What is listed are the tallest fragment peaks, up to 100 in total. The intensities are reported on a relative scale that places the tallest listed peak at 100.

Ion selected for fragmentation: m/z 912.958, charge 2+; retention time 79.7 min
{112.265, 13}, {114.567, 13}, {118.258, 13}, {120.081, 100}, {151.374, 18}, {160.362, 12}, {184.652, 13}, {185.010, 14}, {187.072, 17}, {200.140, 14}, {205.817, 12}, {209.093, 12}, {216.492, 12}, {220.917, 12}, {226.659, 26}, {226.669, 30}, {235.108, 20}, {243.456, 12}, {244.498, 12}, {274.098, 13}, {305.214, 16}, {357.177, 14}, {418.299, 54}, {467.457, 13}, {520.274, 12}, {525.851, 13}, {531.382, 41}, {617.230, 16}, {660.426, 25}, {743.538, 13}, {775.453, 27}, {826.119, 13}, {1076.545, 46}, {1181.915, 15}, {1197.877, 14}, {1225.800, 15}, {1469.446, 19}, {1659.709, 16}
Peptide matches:
* [+304.2071]-LLEDGEDFNLGDAL, more likely than not
Precursor neutral mass: 1823.901 Da
Peaks accounted for:
m/z 418.299: b(1) +[+304.2071]-L
m/z 531.382: b(2) +L
m/z 660.426: b(3) +E
m/z 775.453: b(4) +D
m/z 1076.545: b(7) +GED
m/z 357.177: y(4)-H2O
m/z 120.081: imm F
m/z 305.214: tag ion

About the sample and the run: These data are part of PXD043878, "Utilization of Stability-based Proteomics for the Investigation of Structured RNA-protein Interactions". The biological source of the sample is Homo sapiens. Experimental condition: strain: LNCaP; material: nuclear lysate. Proteolysis was carried out with trypsin. The spectra come from Orbitrap Exploris 480, and fragmentation was by HCD.